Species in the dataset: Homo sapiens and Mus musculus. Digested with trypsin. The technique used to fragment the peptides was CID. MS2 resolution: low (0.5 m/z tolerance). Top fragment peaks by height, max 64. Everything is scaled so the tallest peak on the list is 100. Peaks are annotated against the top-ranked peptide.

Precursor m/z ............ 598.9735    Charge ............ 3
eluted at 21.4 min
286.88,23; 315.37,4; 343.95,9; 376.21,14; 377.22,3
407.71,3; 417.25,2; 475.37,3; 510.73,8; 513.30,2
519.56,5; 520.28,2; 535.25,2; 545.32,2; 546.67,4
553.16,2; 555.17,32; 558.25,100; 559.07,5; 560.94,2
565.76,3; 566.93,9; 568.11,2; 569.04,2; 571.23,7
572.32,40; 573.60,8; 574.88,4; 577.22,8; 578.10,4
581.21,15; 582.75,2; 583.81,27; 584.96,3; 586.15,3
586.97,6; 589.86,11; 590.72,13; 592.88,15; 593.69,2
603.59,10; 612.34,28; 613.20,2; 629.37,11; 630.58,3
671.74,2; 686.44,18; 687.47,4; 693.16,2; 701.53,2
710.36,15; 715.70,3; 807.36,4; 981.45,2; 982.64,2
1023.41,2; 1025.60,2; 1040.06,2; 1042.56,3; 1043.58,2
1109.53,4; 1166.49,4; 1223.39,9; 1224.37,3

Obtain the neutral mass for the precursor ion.
Multiplying (m/z − 1.00728) by 3 gives a neutral mass of 1793.899 Da.

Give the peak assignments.
m/z 286.88: y3++
m/z 343.95: y5++
m/z 376.21: y1+
m/z 407.71: y7++
m/z 475.37: y2+
m/z 510.73: b8-H2O++
m/z 555.17: b9++
m/z 572.32: y3+
m/z 583.81: b10++
m/z 592.88: precursor-H2O+++
m/z 612.34: b11++ or y4-NH3+
m/z 629.37: y4+
m/z 686.44: y5+
m/z 687.47: y5+ 13C
m/z 693.16: b4+
m/z 710.36: b13++ or y13++
m/z 807.36: b5+
m/z 981.45: b7+
m/z 1109.53: b9+
m/z 1166.49: b10+
m/z 1223.39: b11+
m/z 1224.37: b11+ 13C

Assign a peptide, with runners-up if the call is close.
  [TMT6plex]-M[Oxidation]NDSNSSGAGGPVK[TMT6plex]	very high

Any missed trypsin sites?
The peptide contains none.